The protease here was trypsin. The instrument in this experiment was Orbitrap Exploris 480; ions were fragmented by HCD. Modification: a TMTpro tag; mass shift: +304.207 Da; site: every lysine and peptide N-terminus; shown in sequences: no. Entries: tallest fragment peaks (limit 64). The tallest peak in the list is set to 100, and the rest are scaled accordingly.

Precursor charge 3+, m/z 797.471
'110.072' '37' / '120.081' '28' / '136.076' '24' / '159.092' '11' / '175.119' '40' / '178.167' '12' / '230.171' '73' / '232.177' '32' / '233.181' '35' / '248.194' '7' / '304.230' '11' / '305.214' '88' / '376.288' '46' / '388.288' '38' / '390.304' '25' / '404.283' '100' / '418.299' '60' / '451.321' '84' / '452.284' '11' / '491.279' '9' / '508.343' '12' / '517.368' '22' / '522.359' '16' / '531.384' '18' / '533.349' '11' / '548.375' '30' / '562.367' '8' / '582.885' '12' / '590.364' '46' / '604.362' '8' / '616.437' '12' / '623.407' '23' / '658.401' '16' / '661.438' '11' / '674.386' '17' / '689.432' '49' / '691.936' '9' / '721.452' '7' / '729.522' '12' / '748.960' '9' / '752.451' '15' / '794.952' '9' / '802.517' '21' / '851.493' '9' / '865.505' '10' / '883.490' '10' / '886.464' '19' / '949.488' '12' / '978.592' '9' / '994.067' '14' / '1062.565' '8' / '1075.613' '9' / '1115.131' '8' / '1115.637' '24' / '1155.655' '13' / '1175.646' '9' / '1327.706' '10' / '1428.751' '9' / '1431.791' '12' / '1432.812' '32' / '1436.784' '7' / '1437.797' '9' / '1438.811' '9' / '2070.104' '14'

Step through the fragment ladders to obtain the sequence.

Precursor m/z 797.471 at 3+ works out to 2389.391 Da neutral mass.

y ladder from the C-terminus, baseline water + proton = 19.018:
y1 451.321: +432.303 = K(+304.21)
y2 522.359: +71.038 = A
y3 623.407: +101.048 = T
y4 752.451: +129.044 = E
y5 883.490: +131.039 = M
Last y ion to whole peptide (MH+): 1506.91 = a stretch that the mass alone does not identify

b-ion series, N-terminus onward, starting at 1.007 (a proton):
b1 404.283: +403.276 = V with the terminal +304.21
b2 590.364: +186.081 = W
b3 689.432: +99.068 = V
b4 802.517: +113.085 = L/I
b ion 1075.613: +273.096 = tentatively S + W, order unknown

From b 1075.613, y 883.490 and the neutral mass: 432.30 = K(+304.21)

Combined: VWVL[gap 273.096]KMETAK. These steps give only the mass of each gap. Mass does not tell L from I, so L stands for either.

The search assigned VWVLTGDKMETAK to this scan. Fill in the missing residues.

273.096 = TGD (calculated 273.096)
The whole peptide comes to 2389.386 Da, against 2389.391 measured.

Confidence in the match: confident, 99%
Ion assignments: 404.283 (b1) | 305.214 (tag ion) | 451.321 (y1) | 689.432 (b3) | 590.364 (b2) | 376.288 (a1) | 623.407 (y3) | 802.517 (b4) | 522.359 (y2) | 658.401 (y6^2+) | 752.451 (y4) | 994.067 (y12^2+) | 661.438 (a3) | 159.092 (W immonium) | 883.490 (y5) | 794.952 (y9^2+) | 1075.613 (b7) | 851.493 (y10^2+) | 562.367 (a2)